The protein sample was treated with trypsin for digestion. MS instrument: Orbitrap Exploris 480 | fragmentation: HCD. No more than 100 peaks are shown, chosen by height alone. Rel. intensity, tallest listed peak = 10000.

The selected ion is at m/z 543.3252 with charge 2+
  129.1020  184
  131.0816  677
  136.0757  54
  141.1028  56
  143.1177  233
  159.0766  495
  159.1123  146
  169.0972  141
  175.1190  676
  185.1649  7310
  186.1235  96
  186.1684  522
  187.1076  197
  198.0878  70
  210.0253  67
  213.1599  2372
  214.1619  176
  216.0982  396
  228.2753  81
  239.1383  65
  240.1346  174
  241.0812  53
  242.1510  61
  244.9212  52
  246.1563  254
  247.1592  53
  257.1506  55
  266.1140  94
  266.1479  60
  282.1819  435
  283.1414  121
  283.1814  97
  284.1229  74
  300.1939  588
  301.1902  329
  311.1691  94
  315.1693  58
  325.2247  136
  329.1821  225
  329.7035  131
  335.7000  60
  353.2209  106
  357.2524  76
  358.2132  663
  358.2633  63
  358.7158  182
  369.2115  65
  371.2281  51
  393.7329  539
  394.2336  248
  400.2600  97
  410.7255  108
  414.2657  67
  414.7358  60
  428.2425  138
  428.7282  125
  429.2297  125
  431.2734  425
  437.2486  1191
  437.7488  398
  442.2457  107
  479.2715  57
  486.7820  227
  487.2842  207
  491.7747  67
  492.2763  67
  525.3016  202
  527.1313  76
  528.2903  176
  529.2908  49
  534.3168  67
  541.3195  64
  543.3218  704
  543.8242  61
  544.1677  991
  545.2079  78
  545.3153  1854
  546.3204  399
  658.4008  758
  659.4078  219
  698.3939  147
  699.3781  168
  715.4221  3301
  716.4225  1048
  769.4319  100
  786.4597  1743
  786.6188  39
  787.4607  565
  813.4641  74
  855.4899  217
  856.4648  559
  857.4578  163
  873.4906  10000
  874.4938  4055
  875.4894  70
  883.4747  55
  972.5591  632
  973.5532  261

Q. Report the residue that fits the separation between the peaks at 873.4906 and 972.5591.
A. The match is valine (V): gap 99.0685, residue mass 99.0684.

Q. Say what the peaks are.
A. 175.12 [y(1)]; 246.16 [y(2)]; 431.27 [y(3)]; 545.32 [y(4)]; 658.40 [y(5)]; 329.70 [y(5)(2+)]; 715.42 [y(6)]; 358.21 [y(6)(2+)]; 786.46 [y(7)]; 393.73 [y(7)(2+)]; 873.49 [y(8)]; 437.25 [y(8)(2+)]; 972.56 [y(9)]; 486.78 [y(9)(2+)]; 213.16 [b(2)]; 300.19 [b(3)]; 371.23 [b(4)]; 528.29 [y(4)-NH3]; 698.39 [y(6)-NH3]; 769.43 [y(7)-NH3]; 856.46 [y(8)-NH3]; 282.18 [b(3)-H2O]; 353.22 [b(4)-H2O]; 185.16 [a(2)]; 534.32 [precursor-H2O(2+)]; 543.32 [precursor(2+)]; 131.08 [int(SA-CO)]; 159.08 [int(SA)]; 159.11 [int(VS-CO)]; 169.10 [int(VS-H2O)]; 187.11 [int(VS)]; 198.09 [int(SAG-H2O)]; 216.10 [int(SAG)]; 242.15 [int(AGI)]; 315.17 [int(VSAG)]; 329.18 [int(SAGI)]; 186.17 [a(2) 13C]; 214.16 [b(2) 13C]; 247.16 [y(2) 13C]; 358.72 [y(6)(2+) 13C]; 394.23 [y(7)(2+) 13C]; 437.75 [y(8)(2+) 13C]; 487.28 [y(9)(2+) 13C]; 529.29 [y(4)-NH3 13C]; 543.82 [precursor(2+) 13C]; 546.32 [y(4) 13C]; 659.41 [y(5) 13C]; 716.42 [y(6) 13C]; 787.46 [y(7) 13C]; 874.49 [y(8) 13C]; 875.49 [y(8) 13C2]

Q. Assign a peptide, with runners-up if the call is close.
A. LVSAGINK[Carbamidomethyl]AR
Match confidence: fairly high

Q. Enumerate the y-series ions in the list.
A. y1, y2, y3, y4, y5, y6, y7, y8 and y9.

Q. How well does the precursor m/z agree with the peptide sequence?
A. The calculated m/z comes out at 543.3249, for an error of +0.5 ppm.